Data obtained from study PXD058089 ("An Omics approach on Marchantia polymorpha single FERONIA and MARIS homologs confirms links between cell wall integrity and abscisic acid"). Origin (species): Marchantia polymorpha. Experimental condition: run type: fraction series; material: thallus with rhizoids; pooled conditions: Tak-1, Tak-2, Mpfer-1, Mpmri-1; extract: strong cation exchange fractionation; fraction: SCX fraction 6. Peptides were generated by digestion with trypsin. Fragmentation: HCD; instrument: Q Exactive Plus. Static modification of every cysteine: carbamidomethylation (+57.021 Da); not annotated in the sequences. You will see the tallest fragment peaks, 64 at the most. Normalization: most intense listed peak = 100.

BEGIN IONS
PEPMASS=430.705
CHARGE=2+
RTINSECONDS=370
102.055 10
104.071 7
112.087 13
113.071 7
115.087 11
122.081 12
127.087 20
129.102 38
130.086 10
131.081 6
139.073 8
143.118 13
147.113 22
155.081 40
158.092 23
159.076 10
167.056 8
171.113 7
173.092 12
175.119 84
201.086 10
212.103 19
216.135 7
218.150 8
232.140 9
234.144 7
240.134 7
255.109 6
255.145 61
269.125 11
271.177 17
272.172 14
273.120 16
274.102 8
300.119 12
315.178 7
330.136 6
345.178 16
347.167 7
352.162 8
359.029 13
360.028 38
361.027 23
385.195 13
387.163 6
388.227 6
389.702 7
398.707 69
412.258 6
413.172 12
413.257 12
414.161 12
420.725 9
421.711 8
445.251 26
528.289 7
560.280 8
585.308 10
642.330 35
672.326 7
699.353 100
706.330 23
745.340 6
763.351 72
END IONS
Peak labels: 175.12 y1 +R; 232.14 y2 +G; 388.23 y4 +GV; 445.25 y5 +G; 706.33 y8 +GGM(+15.99); 763.35 y9 +G; 155.08 b2 +PG; 212.10 b3 +G; 269.13 b4 +G; 158.09 y1-17; 528.29 y6-64; 585.31 y7-64; 642.33 y8-64; 699.35 y9-64; 352.16 b5-64; 127.09 a2; 398.71 precursor-64^2; 112.09 immonium R-17
Putative peptide: PGGGM(+15.99)GGVGR
Match probability: 99%
Close rivals: none in contention
Order not shown by the fragments: G7-V8